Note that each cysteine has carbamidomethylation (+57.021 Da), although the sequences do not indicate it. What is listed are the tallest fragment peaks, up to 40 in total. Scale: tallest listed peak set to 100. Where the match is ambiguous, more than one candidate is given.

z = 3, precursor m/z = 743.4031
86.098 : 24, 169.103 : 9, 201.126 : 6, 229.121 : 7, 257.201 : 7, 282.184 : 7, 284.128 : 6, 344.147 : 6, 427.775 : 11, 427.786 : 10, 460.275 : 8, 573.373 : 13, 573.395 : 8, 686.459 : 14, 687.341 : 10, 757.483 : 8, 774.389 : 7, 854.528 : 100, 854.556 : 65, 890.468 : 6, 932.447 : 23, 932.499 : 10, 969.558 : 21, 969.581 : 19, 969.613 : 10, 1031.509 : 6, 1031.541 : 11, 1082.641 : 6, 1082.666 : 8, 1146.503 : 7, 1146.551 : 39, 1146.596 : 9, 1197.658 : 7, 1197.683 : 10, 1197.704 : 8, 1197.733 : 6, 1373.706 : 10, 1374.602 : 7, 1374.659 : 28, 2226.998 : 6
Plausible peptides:
#1 RFPNATSTGVDLDPALLTIAR (probable)
Modifications: none
Chemical formula: C98H162N28O31
Theoretical neutral mass: 2227.1961 Da
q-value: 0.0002
Taxon: Streptomyces globisporus
Observed mass: 2227.187 Da
Order not shown by the fragments: R1-S7, T8-G9, L17-R21
Peak assignments:
- Imm-L/I, 86.098
- internal DLD, 344.147
- y8²⁺, 427.775
- y5, 573.373
- y6, 686.459
- y7, 757.483
- b7, 774.389
- y8, 854.556
- b9, 932.447
- y9, 969.581
- b10, 1031.541
- y10, 1082.666
- b11, 1146.551
- y11, 1197.683
- b13, 1374.659

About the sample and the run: The sample derives from Streptomyces globisporus. Streptomyces isolates from the rhizosphere of wild medicinal plants are screened for novel bioactive compounds, with shotgun proteomics used to support discovery and characterization. Isolates were grown in ISP-4 broth for three days and their intracellular proteins were profiled. Experimental condition: material: mycelium; setting: rhizosphere isolate of wild medicinal plants; medium: ISP-4 broth; time: 3 days growth; extract: intracellular proteins, tryptic digest. For digestion, trypsin was used. Spectra were acquired on TripleTOF 5600.